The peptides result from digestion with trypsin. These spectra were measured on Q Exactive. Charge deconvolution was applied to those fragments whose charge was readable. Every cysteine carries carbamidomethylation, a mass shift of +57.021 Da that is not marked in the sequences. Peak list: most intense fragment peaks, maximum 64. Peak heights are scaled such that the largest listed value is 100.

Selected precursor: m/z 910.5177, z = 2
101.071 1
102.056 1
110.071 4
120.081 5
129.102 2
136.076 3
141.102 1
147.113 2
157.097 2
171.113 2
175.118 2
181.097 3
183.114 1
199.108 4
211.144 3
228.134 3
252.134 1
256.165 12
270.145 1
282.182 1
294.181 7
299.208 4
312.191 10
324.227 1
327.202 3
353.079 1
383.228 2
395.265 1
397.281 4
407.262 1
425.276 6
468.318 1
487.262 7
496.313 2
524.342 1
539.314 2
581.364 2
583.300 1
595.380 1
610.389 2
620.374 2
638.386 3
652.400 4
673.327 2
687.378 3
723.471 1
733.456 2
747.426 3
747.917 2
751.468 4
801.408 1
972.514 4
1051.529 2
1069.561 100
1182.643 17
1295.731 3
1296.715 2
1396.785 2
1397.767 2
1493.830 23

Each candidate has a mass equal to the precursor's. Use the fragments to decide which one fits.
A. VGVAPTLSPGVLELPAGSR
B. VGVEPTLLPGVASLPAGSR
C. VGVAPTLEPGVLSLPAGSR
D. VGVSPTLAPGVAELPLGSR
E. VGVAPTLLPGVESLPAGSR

Answer: E (VGVAPTLLPGVESLPAGSR). Matches among the b and y ions: 11 for A, 6 for B, 12 for C, 3 for D and 15 for E.

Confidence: firm, 99%
Fragment ions:
* 175.118 = y1
* 487.262 = y5
* 687.378 = y7
* 972.514 = y10
* 1069.561 = y11
* 1182.643 = y12
* 1295.731 = y13
* 1396.785 = y14
* 1493.830 = y15
* 747.426 = y15^2
* 157.097 = b2
* 256.165 = b3
* 327.202 = b4
* 638.386 = b7
* 751.468 = b8
* 620.374 = b7-H2O
* 733.456 = b8-H2O
* 129.102 = a2
* 299.208 = a4
* 610.389 = a7
* 723.471 = a8
* 171.113 = int. VA
* 181.097 = int. PT-H2O
* 199.108 = int. PT
* 211.144 = int. LP
* 228.134 = int. GVA
* 252.134 = int. APT-H2O
* 270.145 = int. APT
* 282.182 = int. LPA
* 294.181 = int. PTL-H2O
* 312.191 = int. PTL
* 324.227 = int. LLP
* 383.228 = int. APTL
* 425.276 = int. PTLL
* 102.056 = imm(E)